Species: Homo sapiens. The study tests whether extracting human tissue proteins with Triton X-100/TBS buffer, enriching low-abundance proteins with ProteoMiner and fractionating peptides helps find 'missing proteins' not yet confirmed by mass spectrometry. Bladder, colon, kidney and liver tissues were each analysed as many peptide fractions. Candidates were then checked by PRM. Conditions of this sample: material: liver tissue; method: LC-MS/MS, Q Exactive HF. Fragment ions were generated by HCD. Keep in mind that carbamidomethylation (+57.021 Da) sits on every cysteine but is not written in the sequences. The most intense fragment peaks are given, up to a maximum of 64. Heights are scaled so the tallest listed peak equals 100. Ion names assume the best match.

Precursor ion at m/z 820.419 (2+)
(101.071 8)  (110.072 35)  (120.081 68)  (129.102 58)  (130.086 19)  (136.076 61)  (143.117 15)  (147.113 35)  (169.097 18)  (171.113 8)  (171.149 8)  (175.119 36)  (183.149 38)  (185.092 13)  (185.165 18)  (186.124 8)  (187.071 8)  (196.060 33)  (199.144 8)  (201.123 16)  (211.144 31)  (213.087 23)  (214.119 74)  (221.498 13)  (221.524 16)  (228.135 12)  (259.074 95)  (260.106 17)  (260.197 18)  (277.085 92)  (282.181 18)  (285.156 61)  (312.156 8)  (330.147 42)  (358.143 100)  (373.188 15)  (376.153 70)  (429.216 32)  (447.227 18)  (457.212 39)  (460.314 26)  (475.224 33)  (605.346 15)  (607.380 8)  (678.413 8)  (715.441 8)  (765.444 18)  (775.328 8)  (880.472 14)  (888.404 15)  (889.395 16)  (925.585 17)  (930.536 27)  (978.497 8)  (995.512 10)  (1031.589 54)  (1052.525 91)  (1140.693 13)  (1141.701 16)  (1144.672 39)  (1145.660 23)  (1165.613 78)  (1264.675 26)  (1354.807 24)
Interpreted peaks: 358.143 is b3-H2O, 259.074 is b2-H2O, 277.085 is b2, 1052.525 is y10, 1165.613 is y11, 376.153 is b3, 120.081 is F immonium, 129.102 is y1-H2O, 457.212 is b4-H2O, 147.113 is y1, 475.224 is b4, 460.314 is y4, 1264.675 is y12, 213.087 is b2-CH4SO, 130.086 is y1-NH3, 260.197 is y2, 447.227 is a4, 765.444 is y7, 201.123 is int(TV), 143.117 is int(IG-CO), 880.472 is y8, 995.512 is y9, 678.413 is y6, 171.149 is int(VV-CO), 171.113 is int(IG), 312.156 is b3-CH4SO, 607.380 is y5, 199.144 is int(VV)
Likeliest peptide: EM(+15.99)VVIGDDSAFTVLK (confidence 99%)
Modified residues: oxidation on M2
Molecular formula: C72H118N16O25S
Theoretical neutral mass: 1638.8175 Da
Explained intensity: 53%
Neutral mass: 1638.823 Da
Order taken from the database: E1-M2, T12-V13